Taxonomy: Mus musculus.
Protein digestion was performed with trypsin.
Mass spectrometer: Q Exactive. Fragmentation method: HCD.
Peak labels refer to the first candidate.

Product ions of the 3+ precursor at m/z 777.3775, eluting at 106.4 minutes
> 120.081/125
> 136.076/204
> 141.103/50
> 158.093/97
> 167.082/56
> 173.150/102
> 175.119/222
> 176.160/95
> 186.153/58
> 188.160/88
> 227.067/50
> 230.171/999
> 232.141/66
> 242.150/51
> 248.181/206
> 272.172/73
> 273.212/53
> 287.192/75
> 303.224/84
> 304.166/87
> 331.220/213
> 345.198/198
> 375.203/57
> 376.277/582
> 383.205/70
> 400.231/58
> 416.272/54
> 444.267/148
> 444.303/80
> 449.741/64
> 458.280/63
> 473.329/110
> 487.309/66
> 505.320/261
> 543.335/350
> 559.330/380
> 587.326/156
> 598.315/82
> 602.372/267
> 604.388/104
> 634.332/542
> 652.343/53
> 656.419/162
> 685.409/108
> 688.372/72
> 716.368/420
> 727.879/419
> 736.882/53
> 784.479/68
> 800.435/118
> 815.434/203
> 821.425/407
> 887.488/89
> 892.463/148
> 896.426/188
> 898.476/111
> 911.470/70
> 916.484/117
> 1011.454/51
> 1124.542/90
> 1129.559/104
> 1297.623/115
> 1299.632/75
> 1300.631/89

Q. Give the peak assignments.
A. y(1) (376.28), y(2) (505.32), y(3) (602.37), b(1) (345.20), b(2) (458.28), b(3) (587.33), b(4) (716.37), b(5) (815.43), b(6) (916.48), y(2)-H2O (487.31), y(4)-H3PO4 (685.41), y(5)-H3PO4 (800.44), b(6)-H2O (898.48), a(3) (559.33), a(4) (688.37), cleaved tag (230.17)

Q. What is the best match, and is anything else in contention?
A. (tmt)-DLEEVTM(ox)QLQDT(ph)PEK(tmt)
Confidence in the match: fairly confident

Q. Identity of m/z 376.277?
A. Peak m/z 376.277 -> y(1): the last residue (K), charge 1+.

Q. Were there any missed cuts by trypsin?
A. None present.